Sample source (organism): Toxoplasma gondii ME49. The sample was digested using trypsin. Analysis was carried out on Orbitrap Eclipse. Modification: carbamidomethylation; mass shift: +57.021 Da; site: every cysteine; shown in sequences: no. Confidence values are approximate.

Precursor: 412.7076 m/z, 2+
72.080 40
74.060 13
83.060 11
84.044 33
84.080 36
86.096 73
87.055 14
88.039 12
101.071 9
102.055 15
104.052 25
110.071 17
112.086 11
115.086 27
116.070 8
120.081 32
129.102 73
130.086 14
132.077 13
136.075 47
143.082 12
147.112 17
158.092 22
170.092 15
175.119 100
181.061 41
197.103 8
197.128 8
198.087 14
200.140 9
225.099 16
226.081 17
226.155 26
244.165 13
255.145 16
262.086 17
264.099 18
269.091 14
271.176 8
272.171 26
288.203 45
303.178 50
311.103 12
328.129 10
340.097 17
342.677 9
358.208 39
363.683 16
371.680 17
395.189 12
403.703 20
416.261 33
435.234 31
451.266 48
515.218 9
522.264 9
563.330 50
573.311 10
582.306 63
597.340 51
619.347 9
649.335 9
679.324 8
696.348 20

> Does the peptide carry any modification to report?
Yes. Modification list: oxidation on M2.

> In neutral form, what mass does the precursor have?
823.401 Da, from (m/z − 1.00728) × 2.

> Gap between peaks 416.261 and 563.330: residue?
For a gap of 147.069, the match is phenylalanine (F), with residue mass 147.068.

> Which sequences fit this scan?
NM[Oxidation]FIGAR
Assignment confidence: firm, 99%

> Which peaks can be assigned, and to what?
86.10 is L/I immonium, 87.06 is a_1, 104.05 is M immonium, 112.09 is R-NH3 immonium, 120.08 is F immonium, 158.09 is y_1-NH3, 175.12 is y_1, 198.09 is b_2-CH4SO, 262.09 is b_2, 303.18 is y_3, 403.70 is parent-H2O^2+, 416.26 is y_4, 563.33 is y_5

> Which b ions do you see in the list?
b2.

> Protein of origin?
Membrane protein (TGME49_242840, A0A125YNN9), residues 18 to 24.

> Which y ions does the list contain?
y1, y3, y4 and y5.